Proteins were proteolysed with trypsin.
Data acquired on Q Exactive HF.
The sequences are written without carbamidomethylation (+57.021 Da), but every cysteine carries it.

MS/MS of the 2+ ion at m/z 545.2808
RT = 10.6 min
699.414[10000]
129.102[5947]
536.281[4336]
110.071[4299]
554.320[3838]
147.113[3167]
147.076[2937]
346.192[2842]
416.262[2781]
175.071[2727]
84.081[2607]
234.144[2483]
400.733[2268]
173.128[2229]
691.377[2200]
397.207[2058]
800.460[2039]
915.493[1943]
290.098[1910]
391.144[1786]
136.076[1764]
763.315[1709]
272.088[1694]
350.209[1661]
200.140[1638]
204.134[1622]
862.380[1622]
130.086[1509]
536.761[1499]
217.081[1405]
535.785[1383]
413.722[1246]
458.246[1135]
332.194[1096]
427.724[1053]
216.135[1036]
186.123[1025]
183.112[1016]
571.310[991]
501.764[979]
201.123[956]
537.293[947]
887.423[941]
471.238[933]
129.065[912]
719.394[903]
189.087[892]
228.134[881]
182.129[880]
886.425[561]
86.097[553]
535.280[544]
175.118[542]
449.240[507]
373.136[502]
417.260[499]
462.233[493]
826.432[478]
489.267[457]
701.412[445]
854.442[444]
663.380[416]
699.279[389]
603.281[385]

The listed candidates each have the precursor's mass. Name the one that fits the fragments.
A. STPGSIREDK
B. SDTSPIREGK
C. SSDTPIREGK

Final answer: C, SSDTPIREGK.

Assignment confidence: very high, 99%
Peak annotations:
- imm K-NH3, 84.081
- imm L/I, 86.097
- y1-H2O, 129.102
- y1-NH3, 130.086
- a2, 147.076
- y1, 147.113
- b2, 175.071
- y2-H2O, 186.123
- int(DT-CO), 189.087
- y2, 204.134
- int(DT), 217.081
- b3-H2O, 272.088
- b3, 290.098
- y6 2+, 350.209
- b4-H2O, 373.136
- b4, 391.144
- y7 2+, 400.733
- y8-H2O 2+, 449.240
- y8 2+, 458.246
- y9 2+, 501.764
- prec-H2O 2+, 536.281
- prec-NH3 2+, 536.761
- y6, 699.414
- y7, 800.460
- b8, 886.425
- y8, 915.493
Apparently also in the isolation window: RIFHHYSK (2+), giving y2 234.144, y3 397.207, b3 417.260, b4 554.320, b5 691.377, b6 854.442